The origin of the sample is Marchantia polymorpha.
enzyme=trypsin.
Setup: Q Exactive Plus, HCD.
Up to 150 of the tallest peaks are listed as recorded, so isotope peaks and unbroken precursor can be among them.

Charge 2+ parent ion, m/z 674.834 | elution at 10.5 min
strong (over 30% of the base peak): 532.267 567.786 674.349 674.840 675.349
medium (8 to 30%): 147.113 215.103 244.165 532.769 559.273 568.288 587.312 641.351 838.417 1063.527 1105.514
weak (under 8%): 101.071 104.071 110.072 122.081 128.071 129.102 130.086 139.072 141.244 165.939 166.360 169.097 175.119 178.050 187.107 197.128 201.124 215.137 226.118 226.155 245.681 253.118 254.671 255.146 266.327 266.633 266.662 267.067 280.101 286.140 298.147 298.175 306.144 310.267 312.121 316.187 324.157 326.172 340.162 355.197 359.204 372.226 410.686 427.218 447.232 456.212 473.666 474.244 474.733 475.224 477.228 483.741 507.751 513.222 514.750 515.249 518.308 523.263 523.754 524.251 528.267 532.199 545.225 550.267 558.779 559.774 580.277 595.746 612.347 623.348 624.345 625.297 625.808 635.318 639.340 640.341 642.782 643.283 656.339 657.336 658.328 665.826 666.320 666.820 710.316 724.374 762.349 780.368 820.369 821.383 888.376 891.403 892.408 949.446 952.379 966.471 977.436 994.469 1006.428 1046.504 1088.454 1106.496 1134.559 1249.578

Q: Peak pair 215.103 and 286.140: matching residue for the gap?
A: A residue mass of 71.037, that of alanine (A), matches the observed gap of 71.037.

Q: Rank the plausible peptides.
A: VDAPQNHSQQPK (prob. 99%)

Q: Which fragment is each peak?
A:
* 147.113 = y_1
* 244.165 = y_2
* 372.226 = y_3
* 587.312 = y_5
* 724.374 = y_6
* 838.417 = y_7
* 966.471 = y_8
* 483.741 = y_8^2
* 1063.527 = y_9
* 532.267 = y_9^2
* 1134.559 = y_10
* 567.786 = y_10^2
* 1249.578 = y_11
* 215.103 = b_2
* 286.140 = b_3
* 625.297 = b_6
* 762.349 = b_7
* 977.436 = b_9
* 1105.514 = b_10
* 129.102 = y_1-H2O
* 130.086 = y_1-NH3
* 226.155 = y_2-H2O
* 355.197 = y_3-NH3
* 821.383 = y_7-NH3
* 949.446 = y_8-NH3
* 474.733 = y_8-H2O^2
* 475.224 = y_8-NH3^2
* 1046.504 = y_9-NH3
* 523.263 = y_9-H2O^2
* 523.754 = y_9-NH3^2
* 558.779 = y_10-H2O^2
* 559.273 = y_10-NH3^2
* 187.107 = a_2
* 665.826 = parent-H2O^2
* 666.320 = parent-NH3^2
* 169.097 = int. AP
* 226.118 = int. PQ
* 340.162 = int. PQN
* 101.071 = immonium Q
* 110.072 = immonium H
* 524.251 = y_9-NH3^2 13C
* 532.769 = y_9^2 13C
* 559.774 = y_10-NH3^2 13C
* 568.288 = y_10^2 13C
* 666.820 = parent-NH3^2 13C

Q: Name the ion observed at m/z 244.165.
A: m/z 244.165 represents y_2, namely the last 2 residues (PK), charge 1+.

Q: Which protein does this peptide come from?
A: RRM domain-containing protein (Mp_4g11450, A0AAF6B8T8), residues 95 to 106 (other genes whose proteins hold it: 1).

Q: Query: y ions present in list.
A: y1, y2, y3, y5, y6, y7, y8, y9, y10 and y11.